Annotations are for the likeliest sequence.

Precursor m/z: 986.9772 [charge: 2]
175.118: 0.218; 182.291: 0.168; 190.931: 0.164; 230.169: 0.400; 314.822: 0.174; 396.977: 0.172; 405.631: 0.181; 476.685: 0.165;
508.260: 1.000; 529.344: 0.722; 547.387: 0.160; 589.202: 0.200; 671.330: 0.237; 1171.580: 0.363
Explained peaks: 175.118 (y1), 529.344 (y4), 1171.580 (y10), 508.260 (b2), 671.330 (b3), 230.169 (whole tag)
Plausible peptides:
1. [+229.1629]-YDYMPMNANDLQLR	probable, 90%
Elemental formula: C83[13C]4H134N21[15N]O26S2; Theoretical neutral mass: 1971.9386 Da; Protein: Tyrosine-protein kinase BTK (BTK, Q06187); Observed mass: 1971.940 Da; Specificity: one end was not made by the enzyme; Stretches of unproven order: Y1-D2, P5-D10, L11-L13

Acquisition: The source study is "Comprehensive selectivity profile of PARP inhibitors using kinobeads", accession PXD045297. Sample organism: Homo sapiens. Kinobeads competition pull-down with PARP inhibitors (olaparib, talazoparib, niraparib) in a lysate mix of human cell lines and placenta, in a 9-point dose-response with TMT quantification. The aim is to find kinase off-targets of each inhibitor. The sample: material: lysate mix of HEK293, K-562, HepG2 cells and placenta; method: kinobeads pull-down, TMT labelled. The protease here was trypsin.